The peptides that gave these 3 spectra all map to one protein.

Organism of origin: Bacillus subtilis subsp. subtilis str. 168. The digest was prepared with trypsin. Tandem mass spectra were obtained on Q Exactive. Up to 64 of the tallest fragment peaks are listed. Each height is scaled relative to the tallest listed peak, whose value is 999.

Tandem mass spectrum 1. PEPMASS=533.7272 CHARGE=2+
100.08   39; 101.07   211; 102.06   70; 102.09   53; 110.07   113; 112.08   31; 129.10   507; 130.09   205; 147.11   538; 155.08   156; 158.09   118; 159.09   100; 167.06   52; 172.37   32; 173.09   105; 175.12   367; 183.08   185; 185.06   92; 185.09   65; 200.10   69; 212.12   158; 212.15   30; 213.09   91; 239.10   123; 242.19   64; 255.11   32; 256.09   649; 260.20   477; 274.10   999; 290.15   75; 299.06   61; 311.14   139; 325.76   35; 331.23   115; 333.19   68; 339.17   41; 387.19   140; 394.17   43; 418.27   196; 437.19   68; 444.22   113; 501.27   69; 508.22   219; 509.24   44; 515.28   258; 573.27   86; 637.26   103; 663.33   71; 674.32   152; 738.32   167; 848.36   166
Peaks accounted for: 101.07 Q immonium, 102.06 a(1)+, 158.09 y(1)-NH3+, 173.09 a(2)+, 175.12 y(1)+, 183.08 b(2)-H2O+, 290.15 y(2)+, 311.14 b(3)-H2O+, 437.19 y(3)+, 444.22 y(4)-CH4SO+, 508.22 y(4)+, 573.27 y(5)-CH4SO+, 637.26 y(5)+, 674.32 y(6)-CH4SO+, 738.32 y(6)+, 848.36 y(7)-H2O+
Putative IDs:
#1 EAQTEAM(+15.99)DR | 99%

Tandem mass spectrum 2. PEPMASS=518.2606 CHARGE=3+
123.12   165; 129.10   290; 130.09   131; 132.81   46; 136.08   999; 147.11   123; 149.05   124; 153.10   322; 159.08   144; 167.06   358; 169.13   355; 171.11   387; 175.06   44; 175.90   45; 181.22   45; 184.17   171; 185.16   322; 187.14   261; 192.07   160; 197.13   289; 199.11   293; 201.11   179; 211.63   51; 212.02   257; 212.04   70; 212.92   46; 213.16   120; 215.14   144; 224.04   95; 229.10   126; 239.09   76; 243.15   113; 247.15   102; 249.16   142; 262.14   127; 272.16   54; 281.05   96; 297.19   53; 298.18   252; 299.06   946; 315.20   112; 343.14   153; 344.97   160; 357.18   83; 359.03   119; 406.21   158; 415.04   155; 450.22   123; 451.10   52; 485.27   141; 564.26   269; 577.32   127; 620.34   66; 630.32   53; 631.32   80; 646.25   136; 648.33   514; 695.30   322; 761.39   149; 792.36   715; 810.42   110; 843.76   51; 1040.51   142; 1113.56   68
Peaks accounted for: 129.10 y(1)-H2O+, 130.09 y(1)-NH3+, 136.08 Y immonium, 147.11 y(1)+, 243.15 b(2)+, 262.14 y(2)+, 343.14 internal-PMN, 357.18 internal-NEL, 450.22 y(4)+, 485.27 b(4)+, 564.26 y(5)+, 620.34 a(5)+, 630.32 b(5)-H2O+, 631.32 b(5)-NH3+, 646.25 internal-PMNSTD, 648.33 b(5)+, 695.30 y(6)+, 792.36 y(7)+
Putative IDs:
#1 KNELYLPMNSTDK | 99%

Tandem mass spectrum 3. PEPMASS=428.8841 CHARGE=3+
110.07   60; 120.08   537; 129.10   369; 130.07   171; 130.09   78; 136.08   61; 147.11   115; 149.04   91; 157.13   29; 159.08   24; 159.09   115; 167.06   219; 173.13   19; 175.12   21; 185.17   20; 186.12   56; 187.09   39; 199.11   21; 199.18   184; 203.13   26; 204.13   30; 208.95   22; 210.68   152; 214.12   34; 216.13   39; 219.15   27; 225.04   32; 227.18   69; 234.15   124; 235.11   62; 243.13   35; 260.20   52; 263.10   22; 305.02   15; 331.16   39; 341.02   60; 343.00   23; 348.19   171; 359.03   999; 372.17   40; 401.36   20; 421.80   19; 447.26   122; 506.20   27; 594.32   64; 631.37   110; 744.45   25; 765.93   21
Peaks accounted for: 120.08 F immonium, 129.10 y(1)-H2O+, 130.09 y(1)-NH3+, 147.11 y(1)+, 159.09 W immonium, 186.12 b(2)+, 216.13 y(2)-H2O+, 234.15 y(2)+, 331.16 y(3)-NH3+, 348.19 y(3)+, 447.26 y(4)+, 506.20 internal-FGWD, 594.32 y(5)+
Putative IDs:
#1 GKFGWDFVNSK | 99%

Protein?
Putative formate dehydrogenase YrhE (yrhE, Q795Y4).

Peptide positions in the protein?
EAQTEAMDR (84-92), GKFGWDFVNSK (308-318), KNELYLPMNSTDK (897-909).

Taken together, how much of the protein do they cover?
In residues: 33 of 980, or 3%.